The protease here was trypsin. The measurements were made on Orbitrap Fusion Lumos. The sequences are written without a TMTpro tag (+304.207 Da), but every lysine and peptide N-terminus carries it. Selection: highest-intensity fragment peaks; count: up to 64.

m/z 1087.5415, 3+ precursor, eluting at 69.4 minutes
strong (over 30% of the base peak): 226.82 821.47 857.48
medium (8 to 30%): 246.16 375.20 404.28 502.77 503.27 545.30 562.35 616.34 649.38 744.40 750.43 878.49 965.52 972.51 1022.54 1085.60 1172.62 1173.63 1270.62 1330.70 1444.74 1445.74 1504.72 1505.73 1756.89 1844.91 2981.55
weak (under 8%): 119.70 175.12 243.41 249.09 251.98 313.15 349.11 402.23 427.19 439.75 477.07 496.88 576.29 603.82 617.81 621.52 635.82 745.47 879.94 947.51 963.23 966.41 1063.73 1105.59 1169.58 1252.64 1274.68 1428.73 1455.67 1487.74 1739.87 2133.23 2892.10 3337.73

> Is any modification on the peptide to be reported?
Yes, the peptide carries oxidation on M10.

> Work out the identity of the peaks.
175.12 (y1 +R) | 246.16 (y2 +A) | 375.20 (y3 +E) | 545.30 (y5 +GL) | 616.34 (y6 +A) | 744.40 (y7 +Q) | 857.48 (y8 +L) | 972.51 (y9 +D) | 1085.60 (y10 +L) | 1172.62 (y11 +S) | 1330.70 (y13 +GT) | 1444.74 (y14 +N) | 1756.89 (y17 +PSQ) | 404.28 (b1 +V) | 562.35 (b3 +GT) | 649.38 (b4 +S) | 750.43 (b5 +T) | 821.47 (b6 +A) | 878.49 (b7 +G) | 965.52 (b8 +S) | 1022.54 (b9 +G) | 1169.58 (b10 +M(+15.99)) | 1270.62 (b11 +T) | 1504.72 (b13 +FS) | 1739.87 (y17-NH3) | 947.51 (b8-H2O) | 249.09 (int(M(+15.99)T)) | 313.15 (int(PSQ)) | 349.11 (int(GSGM(+15.99))) | 427.19 (int(PSQN)) | 1173.63 (y11 13C) | 1445.74 (y14 13C) | 1505.73 (b13 13C)

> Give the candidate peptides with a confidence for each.
VGTSTAGSGM(+15.99)TFSPSQNGTSLDLQAGLEAR
Certainty: confident, 99%
Alternatives: nothing close